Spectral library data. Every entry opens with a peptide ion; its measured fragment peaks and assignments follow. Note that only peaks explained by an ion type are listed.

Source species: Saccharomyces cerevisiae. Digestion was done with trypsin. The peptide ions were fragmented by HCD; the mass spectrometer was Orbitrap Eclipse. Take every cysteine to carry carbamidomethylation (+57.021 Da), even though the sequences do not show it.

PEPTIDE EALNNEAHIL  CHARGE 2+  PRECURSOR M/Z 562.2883
[173.0910,501] "a2",[183.0754,337] "b2-H2O",[201.0859,537] "b2",[245.1833,146] "y2",[296.1597,148] "b3-H2O",[322.1863,114] "internal AHI",[338.1448,120] "internal EAH",[382.2427,428] "y3",[452.1877,217] "internal NEAH",[453.2794,410] "y4"
[462.2459,146] "y8^2+",[582.3236,232] "y5",[678.3533,331] "y6-H2O",[696.3650,423] "y6",[792.3900,168] "y7-H2O",[793.3854,401] "y7-NH3",[810.4072,999] "y7",[923.4913,363] "y8"
Certainty: firm

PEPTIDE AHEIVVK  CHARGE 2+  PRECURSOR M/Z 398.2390
[181.1076,265] "a2",[209.1026,999] "b2",[228.1685,112] "y2-H2O",[246.1804,516] "y2",[324.1922,157] "internal EIV-H2O",[338.1453,887] "b3",[342.2016,356] "internal EIV",[345.2499,157] "y3",[362.7209,887] "y6^2+",[380.1926,188] "internal HEI"
[423.2326,144] "a4",[451.2287,818] "b4",[458.3309,178] "y4",[479.2594,381] "internal HEIV",[522.3011,120] "a5",[550.2969,679] "b5",[587.3758,530] "y5"
Certainty: firm

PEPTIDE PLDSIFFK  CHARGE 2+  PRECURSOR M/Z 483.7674
[183.1485,948] "a2",[294.1799,424] "y2",[298.1396,350] "internal LDS-H2O",[316.1476,398] "internal LDS",[395.1947,308] "b4-H2O",[441.2506,307] "y3",[673.3525,277] "b6",[756.3893,999] "y6",[869.4731,769] "y7"
Certainty: firm